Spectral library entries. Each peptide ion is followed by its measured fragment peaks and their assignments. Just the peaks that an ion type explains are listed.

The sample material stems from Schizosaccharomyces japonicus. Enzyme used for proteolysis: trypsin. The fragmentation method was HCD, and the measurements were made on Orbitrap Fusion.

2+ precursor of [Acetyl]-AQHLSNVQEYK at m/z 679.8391
258.108 = 18 int. QE
310.177 = 28 y(2)
379.171 = 56 b(3)
492.251 = 22 b(4)
525.251 = 23 b(9)(2+)
559.283 = 56 y(9)(2+)
614.807 = 18 y(10)-NH3(2+)
671.327 = 19 prec-NH3(2+)
792.401 = 53 b(7)
867.420 = 100 y(7)
920.465 = 22 b(8)
980.504 = 63 y(8)
1049.508 = 36 b(9)
1117.572 = 27 y(9)
Estimated probability: 99%